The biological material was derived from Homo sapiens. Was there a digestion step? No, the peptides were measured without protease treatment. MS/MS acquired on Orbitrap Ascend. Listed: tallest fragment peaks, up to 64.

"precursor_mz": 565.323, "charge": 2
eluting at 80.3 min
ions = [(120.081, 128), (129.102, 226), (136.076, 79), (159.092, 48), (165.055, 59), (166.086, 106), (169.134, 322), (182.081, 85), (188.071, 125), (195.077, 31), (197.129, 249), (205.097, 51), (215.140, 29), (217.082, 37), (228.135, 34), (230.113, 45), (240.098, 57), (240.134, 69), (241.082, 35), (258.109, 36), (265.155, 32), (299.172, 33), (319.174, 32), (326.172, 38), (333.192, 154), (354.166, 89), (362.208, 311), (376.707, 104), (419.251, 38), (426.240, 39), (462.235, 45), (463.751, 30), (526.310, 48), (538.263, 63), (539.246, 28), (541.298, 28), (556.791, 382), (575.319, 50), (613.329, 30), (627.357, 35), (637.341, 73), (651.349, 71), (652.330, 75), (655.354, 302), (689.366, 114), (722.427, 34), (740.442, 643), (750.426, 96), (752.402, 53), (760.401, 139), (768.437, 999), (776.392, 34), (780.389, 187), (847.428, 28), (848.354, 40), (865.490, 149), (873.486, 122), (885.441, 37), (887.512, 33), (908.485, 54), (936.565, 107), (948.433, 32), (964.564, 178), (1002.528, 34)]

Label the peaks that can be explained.
120.081,imm F
166.086,y(1)
215.140,a(2)
265.155,y(2)
319.174,b(5)-H2O^2
362.208,y(3)
526.310,internal IRQQ
627.357,a(5)
637.341,b(5)-H2O
655.354,b(5)
740.442,a(6)
750.426,b(6)-H2O
768.437,b(6)
865.490,b(7)
887.512,y(7)
936.565,a(8)
964.564,b(8)

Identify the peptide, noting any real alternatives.
EIRQQIPVF, 99%
Apparently also in the isolation window: QELANLEKW (2+, m/z 565.80): y(1) 205.097, b(2) 258.109, y(2) 333.192, y(3) 462.235, y(4) 575.319, y(5) 689.366, y(6) 760.401, y(7) 873.486, y(8) 1002.528